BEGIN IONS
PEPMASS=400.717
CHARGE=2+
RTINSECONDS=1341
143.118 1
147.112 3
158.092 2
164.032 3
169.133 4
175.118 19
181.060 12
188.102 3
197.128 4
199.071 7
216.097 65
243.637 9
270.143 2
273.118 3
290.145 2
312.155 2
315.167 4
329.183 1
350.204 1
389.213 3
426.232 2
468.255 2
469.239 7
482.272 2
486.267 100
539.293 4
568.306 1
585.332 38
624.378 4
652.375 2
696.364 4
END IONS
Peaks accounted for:
mz,ion
175.118,y1
290.145,y2
389.213,y3
486.267,y4
243.637,y4++
585.332,y5
216.097,b2
315.167,b3
158.092,y1-NH3
273.118,y2-NH3
468.255,y4-H2O
469.239,y4-NH3
568.306,y5-NH3
696.364,y6-NH3
199.071,b2-NH3
188.102,a2
169.133,internal-VP-CO
197.128,internal-VP
312.155,internal-PVD
Shortlist: {"SQVPVDR": "99%"}
Modifications: none; Chemical formula: C33H57N11O12; Monoisotopic mass: 799.4188 Da; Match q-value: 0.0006

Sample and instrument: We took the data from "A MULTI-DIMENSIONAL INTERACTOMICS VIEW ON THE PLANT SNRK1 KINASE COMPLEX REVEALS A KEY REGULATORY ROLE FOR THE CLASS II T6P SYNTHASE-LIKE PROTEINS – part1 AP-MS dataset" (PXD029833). The sample is from Arabidopsis thaliana. The protease used was trypsin.